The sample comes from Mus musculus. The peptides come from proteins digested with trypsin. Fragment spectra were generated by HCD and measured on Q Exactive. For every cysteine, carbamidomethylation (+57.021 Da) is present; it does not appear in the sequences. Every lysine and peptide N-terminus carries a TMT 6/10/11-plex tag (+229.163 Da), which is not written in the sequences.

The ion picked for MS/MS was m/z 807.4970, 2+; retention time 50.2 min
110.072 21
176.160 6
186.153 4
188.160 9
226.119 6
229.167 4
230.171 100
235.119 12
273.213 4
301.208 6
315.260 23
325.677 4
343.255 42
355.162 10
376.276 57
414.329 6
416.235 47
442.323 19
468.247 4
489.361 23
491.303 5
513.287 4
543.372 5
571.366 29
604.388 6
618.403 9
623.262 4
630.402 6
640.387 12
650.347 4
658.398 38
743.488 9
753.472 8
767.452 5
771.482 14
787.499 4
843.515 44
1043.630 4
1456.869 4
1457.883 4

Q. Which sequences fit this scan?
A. LVESLPQEIK, 0.99

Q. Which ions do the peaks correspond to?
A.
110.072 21 ?
176.160 6 ?
186.153 4 ?
188.160 9 ?
226.119 6 PQ internal
229.167 4 ?
230.171 100 whole tag
235.119 12 ?
273.213 4 ?
301.208 6 ?
315.260 23 a1
325.677 4 ?
343.255 42 b1
355.162 10 PQE internal
376.276 57 y1
414.329 6 a2
416.235 47 ?
442.323 19 b2
468.247 4 LPQE internal
489.361 23 y2
491.303 5 ?
513.287 4 ?
543.372 5 a3
571.366 29 b3
604.388 6 ?
618.403 9 y3
623.262 4 ?
630.402 6 a4
640.387 12 b4-H2O
650.347 4 ?
658.398 38 b4
743.488 9 a5
753.472 8 b5-H2O
767.452 5 ?
771.482 14 b5
787.499 4 ?
843.515 44 y5
1043.630 4 y7
1456.869 4 ?
1457.883 4 ?
Likely interfering peptide: ADPHLCDFLESHYLDK, charge 3, m/z 806.74; its peaks: b2 416.24, y2 491.30, b3 513.29, y3 604.39, b4 650.35, y4 767.45